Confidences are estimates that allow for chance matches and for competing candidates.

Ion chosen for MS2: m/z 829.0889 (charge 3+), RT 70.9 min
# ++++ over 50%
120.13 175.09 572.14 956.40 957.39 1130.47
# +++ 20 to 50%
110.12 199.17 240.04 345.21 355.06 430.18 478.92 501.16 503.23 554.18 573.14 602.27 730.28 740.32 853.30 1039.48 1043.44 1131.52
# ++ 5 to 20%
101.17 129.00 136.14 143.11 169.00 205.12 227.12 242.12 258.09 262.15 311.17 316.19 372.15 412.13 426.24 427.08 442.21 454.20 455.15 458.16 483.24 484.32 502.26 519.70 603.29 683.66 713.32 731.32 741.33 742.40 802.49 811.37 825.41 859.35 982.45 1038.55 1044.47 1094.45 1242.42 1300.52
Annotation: 175.09 is y1 | 345.21 is y3 | 503.23 is y5 | 602.27 is y6 | 730.28 is y7 | 859.35 is y8 | 956.40 is y9 | 478.92 is y9^2 | 1043.44 is y10 | 1130.47 is y11 | 1300.52 is y13 | 501.16 is b4 | 572.14 is b5 | 740.32 is b7 | 853.30 is b8 | 427.08 is b8^2 | 1038.55 is b10 | 519.70 is b10^2 | 1242.42 is b12 | 412.13 is b3-18 | 554.18 is b5-18 | 430.18 is b3 or y8^2 | 110.12 is immonium H | 120.13 is immonium F | 136.14 is immonium Y | 573.14 is b5 isotope | 603.29 is y6 isotope | 731.32 is y7 isotope | 741.33 is b7 isotope | 1044.47 is y10 isotope | 1131.52 is y11 isotope
Possible identities:
1. EYHAAPALQGFGISSPEQVSAAVR (0.99)
Modifications: none | Theoretical neutral mass: 2484.2397 Da | Bonds covered: 16 of 23 | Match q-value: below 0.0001

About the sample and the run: The sample material stems from Salmonella phage SPN3US. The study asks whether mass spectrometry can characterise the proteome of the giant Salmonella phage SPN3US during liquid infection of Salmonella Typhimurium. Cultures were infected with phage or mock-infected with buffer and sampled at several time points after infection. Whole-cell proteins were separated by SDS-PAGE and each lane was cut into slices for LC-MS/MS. The enzyme used for digestion was trypsin. The measurements were made on Orbitrap Fusion Lumos. MS2 resolution: low (0.5 m/z tolerance).